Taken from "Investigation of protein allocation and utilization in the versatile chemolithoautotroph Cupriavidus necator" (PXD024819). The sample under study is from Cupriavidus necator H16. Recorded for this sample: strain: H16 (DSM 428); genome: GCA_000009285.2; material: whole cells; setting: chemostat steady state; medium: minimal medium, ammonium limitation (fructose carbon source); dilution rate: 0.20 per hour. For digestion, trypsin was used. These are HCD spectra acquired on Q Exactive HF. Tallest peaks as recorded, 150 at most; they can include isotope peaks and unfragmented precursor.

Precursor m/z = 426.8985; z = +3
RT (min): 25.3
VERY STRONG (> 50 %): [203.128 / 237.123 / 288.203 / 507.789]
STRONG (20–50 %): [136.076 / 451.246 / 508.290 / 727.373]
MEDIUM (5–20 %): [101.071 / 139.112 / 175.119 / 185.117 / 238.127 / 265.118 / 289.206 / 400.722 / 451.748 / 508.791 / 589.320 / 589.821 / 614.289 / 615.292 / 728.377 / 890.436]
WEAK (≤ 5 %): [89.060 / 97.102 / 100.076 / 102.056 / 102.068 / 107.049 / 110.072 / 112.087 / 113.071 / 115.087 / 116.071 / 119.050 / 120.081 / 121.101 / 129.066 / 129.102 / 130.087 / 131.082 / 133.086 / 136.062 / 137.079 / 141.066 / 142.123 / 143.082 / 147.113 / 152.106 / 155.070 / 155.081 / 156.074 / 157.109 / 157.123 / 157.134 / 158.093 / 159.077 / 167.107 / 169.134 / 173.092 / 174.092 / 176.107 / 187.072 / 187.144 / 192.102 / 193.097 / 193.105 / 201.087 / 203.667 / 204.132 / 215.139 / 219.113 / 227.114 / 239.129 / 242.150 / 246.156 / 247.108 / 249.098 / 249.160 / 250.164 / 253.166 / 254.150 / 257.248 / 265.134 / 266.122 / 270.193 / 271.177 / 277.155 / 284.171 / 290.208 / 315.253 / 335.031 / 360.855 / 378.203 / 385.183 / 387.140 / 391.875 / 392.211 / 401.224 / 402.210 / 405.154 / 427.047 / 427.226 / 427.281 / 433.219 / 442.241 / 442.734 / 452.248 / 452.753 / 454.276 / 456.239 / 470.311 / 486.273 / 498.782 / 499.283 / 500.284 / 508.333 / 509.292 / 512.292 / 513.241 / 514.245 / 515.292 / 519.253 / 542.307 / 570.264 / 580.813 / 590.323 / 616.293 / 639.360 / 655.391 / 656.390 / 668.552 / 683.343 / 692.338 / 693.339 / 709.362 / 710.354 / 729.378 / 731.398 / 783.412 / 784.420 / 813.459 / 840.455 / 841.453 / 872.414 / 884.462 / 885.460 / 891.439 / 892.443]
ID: TYLTGSRPDIR
Assignment confidence: 0.99
Runners-up: none close
Modifications: none
Calculated mass: 1277.6728 Da
Precursor error: +0.7 ppm
Intensity explained: 63%
Backbone bonds with an ion: 7 of 10
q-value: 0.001
Neutral mass: 1277.674 Da
Stretches of unproven order: G5-R7, P8-D9
Peak labels:
175.119	y1 +R
288.203	y2 +I
500.284	y4 +PD
400.722	y7^2 +GSR
451.246	y8^2 +T
507.789	y9^2 +L
589.320	y10^2 +Y
265.118	b2 +TY
378.203	b3 +L
157.109	y1-H2O
158.093	y1-NH3
270.193	y2-H2O
271.177	y2-NH3
639.360	y5-NH3
783.412	y7-NH3
884.462	y8-NH3
442.241	y8-H2O^2
442.734	y8-NH3^2
498.782	y9-H2O^2
247.108	b2-H2O
237.123	a2
131.082	TG-CO internal
141.066	TG-H2O internal
159.077	TG internal
187.144	LT-CO internal
215.139	LT internal
249.160	YL-CO internal
277.155	YL internal
402.210	TGSR internal
112.087	immonium R-NH3
136.076	immonium Y
137.079	immonium Y 13C
238.127	a2 13C
239.129	a2 13C2
250.164	YL-CO internal 13C
266.122	b2 13C
289.206	y2 13C
290.208	y2 13C2
401.224	y7^2 13C
451.748	y8^2 13C
452.248	y8^2 13C2
452.753	y8^2 13C3
499.283	y9-H2O^2 13C
508.290	y9^2 13C
508.791	y9^2 13C2
509.292	y9^2 13C3
589.821	y10^2 13C
590.323	y10^2 13C2
784.420	y7-NH3 13C
885.460	y8-NH3 13C